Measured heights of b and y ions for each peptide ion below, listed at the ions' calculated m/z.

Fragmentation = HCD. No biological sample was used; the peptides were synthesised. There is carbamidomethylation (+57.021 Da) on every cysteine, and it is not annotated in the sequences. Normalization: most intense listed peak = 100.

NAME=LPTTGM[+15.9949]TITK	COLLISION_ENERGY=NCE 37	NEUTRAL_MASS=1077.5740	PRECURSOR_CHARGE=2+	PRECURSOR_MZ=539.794
|mass/charge|INTENSITY %|Ion|
|---:|---:|---:|
|147.1128|26|y(1)|
|211.1441|31|b(2)|
|248.1605|47|y(2)|
|312.1918|5|b(3)|
|361.2445|13|y(3)|
|384.2020|4|y(7)²⁺|
|413.2395|1|b(4)|
|434.7259|1|y(8)²⁺|
|462.2922|16|y(4)|
|470.2609|7|b(5)|
|483.2522|70|y(9)²⁺|
|609.3276|7|y(5)|
|617.2963|2|b(6)|
|666.3491|40|y(6)|
|718.3440|7|b(7)|
|767.3968|86|y(7)|
|831.4280|1|b(8)|
|868.4445|100|y(8)|
|965.4972|17|y(9)|
END

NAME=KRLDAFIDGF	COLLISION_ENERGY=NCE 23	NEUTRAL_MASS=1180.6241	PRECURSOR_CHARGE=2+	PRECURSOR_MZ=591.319
|mass/charge|INTENSITY %|Ion|
|---:|---:|---:|
|166.0863|30|y(1)|
|223.1077|39|y(2)|
|338.1347|24|y(3)|
|366.2136|4|b(6)²⁺|
|422.7556|15|b(7)²⁺|
|451.2187|5|y(4)|
|480.2691|100|b(8)²⁺|
|508.7798|30|b(9)²⁺|
|513.3143|9|b(4)|
|584.3515|7|b(5)|
|598.2871|3|y(5)|
|669.3243|5|y(6)|
|731.4199|25|b(6)|
|844.5040|55|b(7)|
|897.4352|1|y(8)|
|959.5309|44|b(8)|
|1016.5524|21|b(9)|
|1053.5364|4|y(9)|
END

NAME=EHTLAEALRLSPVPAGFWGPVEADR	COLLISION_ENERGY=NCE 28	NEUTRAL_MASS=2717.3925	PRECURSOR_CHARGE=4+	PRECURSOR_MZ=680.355
|mass/charge|INTENSITY %|Ion|
|---:|---:|---:|
|175.1190|7|y(1)|
|267.1088|13|b(2)|
|290.1459|2|y(2)|
|295.1506|2|y(5)²⁺|
|343.6770|40|y(6)²⁺|
|361.1830|9|y(3)|
|368.1565|5|b(3)|
|372.1878|18|y(7)²⁺|
|465.2274|25|y(8)²⁺|
|481.2405|4|b(4)|
|490.2256|16|y(4)|
|505.6157|2|b(14)³⁺|
|538.7616|2|y(9)²⁺|
|548.3019|6|b(16)³⁺|
|552.2776|4|b(5)|
|589.2940|8|y(5)|
|597.3247|3|b(17)³⁺|
|611.3329|11|b(11)²⁺|
|651.3173|15|y(12)²⁺|
|659.3511|7|b(18)³⁺|
|659.8593|6|b(12)²⁺|
|678.3583|4|b(19)³⁺|
|680.0338|16|y(19)³⁺|
|681.3203|6|b(6)|
|686.3468|71|y(6)|
|709.3936|66|b(13)²⁺|
|743.3682|100|y(7)|
|752.3574|2|b(7)|
|757.9199|4|b(14)²⁺|
|784.4218|4|y(22)³⁺|
|793.4385|8|b(15)²⁺|
|821.9492|56|b(16)²⁺|
|865.4414|2|b(8)|
|895.4834|31|b(17)²⁺|
|929.4476|29|y(8)|
|988.5231|2|b(18)²⁺|
|1017.0338|9|b(19)²⁺|
|1076.5160|2|y(9)|
|1133.5375|3|y(10)|
|1134.6266|3|b(10)|
|1221.6586|6|b(11)|
|1417.7798|12|b(13)|
END

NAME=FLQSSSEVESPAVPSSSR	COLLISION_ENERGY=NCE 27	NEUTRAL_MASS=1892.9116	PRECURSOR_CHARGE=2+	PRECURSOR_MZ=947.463
|mass/charge|INTENSITY %|Ion|
|---:|---:|---:|
|175.1190|1|y(1)|
|261.1598|4|b(2)|
|262.1510|1|y(2)|
|349.1830|1|y(3)|
|389.2183|6|b(3)|
|436.2150|2|y(4)|
|476.2504|4|b(4)|
|533.2678|100|y(5)|
|563.2824|2|b(5)|
|632.3362|5|y(6)|
|650.3144|1|b(6)|
|703.3734|2|y(7)|
|779.3570|4|b(7)|
|800.4261|30|y(8)|
|817.3868|3|y(16)²⁺|
|878.4254|7|b(8)|
|887.4581|24|y(9)|
|1007.4680|5|b(9)|
|1016.5007|26|y(10)|
|1094.5000|6|b(10)|
|1115.5691|17|y(11)|
|1244.6117|8|y(12)|
|1262.5900|3|b(12)|
|1331.6438|12|y(13)|
|1361.6583|8|b(13)|
|1418.6758|7|y(14)|
|1505.7078|12|y(15)|
|1633.7664|2|y(16)|
END

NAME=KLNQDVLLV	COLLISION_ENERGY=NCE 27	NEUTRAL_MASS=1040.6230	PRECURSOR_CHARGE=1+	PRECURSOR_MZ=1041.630
|mass/charge|INTENSITY %|Ion|
|---:|---:|---:|
|356.2292|2|b(3)|
|484.2878|5|b(4)|
|599.3148|24|b(5)|
|686.4083|2|y(6)|
|698.3832|46|b(6)|
|800.4512|2|y(7)|
|811.4672|78|b(7)|
|924.5513|100|b(8)|
END

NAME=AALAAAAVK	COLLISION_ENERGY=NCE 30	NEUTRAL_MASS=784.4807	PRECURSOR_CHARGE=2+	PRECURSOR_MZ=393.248
|mass/charge|INTENSITY %|Ion|
|---:|---:|---:|
|143.0815|34|b(2)|
|147.1128|20|y(1)|
|246.1812|16|y(2)|
|256.1656|21|b(3)|
|317.2183|12|y(3)|
|322.2105|9|y(7)²⁺|
|327.2027|9|b(4)|
|388.2554|14|y(4)|
|398.2398|12|b(5)|
|459.2926|50|y(5)|
|469.2769|1|b(6)|
|530.3297|100|y(6)|
|643.4138|55|y(7)|
|714.4509|10|y(8)|
END

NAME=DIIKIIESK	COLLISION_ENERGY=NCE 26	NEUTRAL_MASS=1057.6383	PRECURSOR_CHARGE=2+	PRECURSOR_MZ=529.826
|mass/charge|INTENSITY %|Ion|
|---:|---:|---:|
|147.1128|12|y(1)|
|229.1183|50|b(2)|
|234.1448|100|y(2)|
|342.2024|16|b(3)|
|359.2289|6|y(6)²⁺|
|363.1874|10|y(3)|
|415.7709|52|y(7)²⁺|
|470.2973|6|b(4)|
|472.3130|20|y(8)²⁺|
|476.2715|20|y(4)|
|583.3813|19|b(5)|
|589.3555|44|y(5)|
|696.4655|11|b(6)|
|717.4505|63|y(6)|
|825.5081|42|b(7)|
|830.5346|58|y(7)|
|912.5400|4|b(8)|
END

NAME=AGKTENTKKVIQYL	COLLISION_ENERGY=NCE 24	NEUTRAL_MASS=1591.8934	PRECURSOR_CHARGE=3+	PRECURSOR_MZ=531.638
|mass/charge|INTENSITY %|Ion|
|---:|---:|---:|
|129.0659|2|b(2)|
|132.1019|29|y(1)|
|257.1608|3|b(3)|
|295.1652|68|y(2)|
|351.6745|1|b(7)²⁺|
|358.2085|2|b(4)|
|423.2238|3|y(3)|
|479.7694|3|b(9)²⁺|
|487.2511|4|b(5)|
|529.3036|10|b(10)²⁺|
|536.3079|2|y(4)|
|553.8320|4|y(9)²⁺|
|585.8457|22|b(11)²⁺|
|601.2940|3|b(6)|
|618.3533|3|y(10)²⁺|
|649.8750|100|b(12)²⁺|
|668.8772|18|y(11)²⁺|
|702.3417|3|b(7)|
|731.4066|52|b(13)²⁺|
|732.9247|6|y(12)²⁺|
|761.4354|9|y(13)²⁺|
|763.4713|4|y(6)|
END

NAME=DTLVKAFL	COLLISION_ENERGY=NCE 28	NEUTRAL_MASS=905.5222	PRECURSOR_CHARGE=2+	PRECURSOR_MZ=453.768
|mass/charge|INTENSITY %|Ion|
|---:|---:|---:|
|132.1019|42|y(1)|
|217.0819|74|b(2)|
|279.1683|14|b(5)²⁺|
|279.1703|14|y(2)|
|289.1891|1|y(5)²⁺|
|314.6869|1|b(6)²⁺|
|330.1660|16|b(3)|
|345.7311|15|y(6)²⁺|
|350.2074|4|y(3)|
|388.2211|1|b(7)²⁺|
|396.2549|3|y(7)²⁺|
|429.2344|11|b(4)|
|478.3024|65|y(4)|
|557.3293|2|b(5)|
|577.3708|100|y(5)|
|628.3665|17|b(6)|
|690.4549|60|y(6)|
|775.4349|14|b(7)|
|791.5026|1|y(7)|
END

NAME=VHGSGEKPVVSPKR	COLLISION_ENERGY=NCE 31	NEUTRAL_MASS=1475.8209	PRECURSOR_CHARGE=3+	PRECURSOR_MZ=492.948
|mass/charge|INTENSITY %|Ion|
|---:|---:|---:|
|175.1190|11|y(1)|
|237.1346|39|b(2)|
|391.7478|26|y(7)²⁺|
|396.7036|9|b(8)²⁺|
|487.2987|23|y(4)|
|567.2521|19|b(6)|
|586.3671|27|y(5)|
|620.8541|100|y(12)²⁺|
|695.3471|16|b(7)|
|782.4883|36|y(7)|
END

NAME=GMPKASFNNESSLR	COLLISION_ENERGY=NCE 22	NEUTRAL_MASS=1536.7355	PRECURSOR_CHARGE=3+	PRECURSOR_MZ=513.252
|mass/charge|INTENSITY %|Ion|
|---:|---:|---:|
|175.1190|2|y(1)|
|189.0692|20|b(2)|
|231.6372|1|y(4)²⁺|
|288.2030|2|y(2)|
|353.1799|3|y(6)²⁺|
|375.2350|8|y(3)|
|410.2014|1|y(7)²⁺|
|417.2024|1|b(8)²⁺|
|462.2671|43|y(4)|
|474.2238|3|b(9)²⁺|
|483.7356|1|y(8)²⁺|
|485.2541|2|b(5)|
|538.7451|5|b(10)²⁺|
|572.2861|2|b(6)|
|582.2611|1|b(11)²⁺|
|591.3097|12|y(5)|
|626.8177|2|y(11)²⁺|
|675.3441|100|y(12)²⁺|
|705.3526|10|y(6)|
|719.3545|4|b(7)|
|819.3955|1|y(7)|
|833.3975|6|b(8)|
|947.4404|3|b(9)|
|1124.5331|2|y(10)|
END

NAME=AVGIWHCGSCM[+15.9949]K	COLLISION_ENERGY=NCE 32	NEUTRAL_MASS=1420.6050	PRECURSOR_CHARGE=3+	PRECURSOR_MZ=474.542
|mass/charge|INTENSITY %|Ion|
|---:|---:|---:|
|147.1128|36|y(1)|
|171.1128|92|b(2)|
|228.1343|15|b(3)|
|294.1482|14|y(2)|
|448.1646|70|y(7)²⁺|
|454.1789|8|y(3)|
|541.2042|62|y(8)²⁺|
|541.2109|62|y(4)|
|597.7463|7|y(9)²⁺|
|598.2324|30|y(5)|
|626.2570|100|y(10)²⁺|
|675.7912|7|y(11)²⁺|
|758.2630|64|y(6)|
|895.3219|46|y(7)|
|1081.4012|14|y(8)|
END

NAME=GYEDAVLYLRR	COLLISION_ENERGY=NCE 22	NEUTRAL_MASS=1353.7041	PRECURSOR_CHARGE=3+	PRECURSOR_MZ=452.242
|mass/charge|INTENSITY %|Ion|
|---:|---:|---:|
|175.1190|1|y(1)|
|221.0921|10|b(2)|
|304.1874|1|y(4)²⁺|
|350.1347|1|b(3)|
|360.7294|2|y(5)²⁺|
|410.2636|2|y(6)²⁺|
|445.7822|7|y(7)²⁺|
|465.1616|1|b(4)|
|503.2956|25|y(8)²⁺|
|567.8170|100|y(9)²⁺|
|649.3486|1|y(10)²⁺|
|720.4515|1|y(5)|
END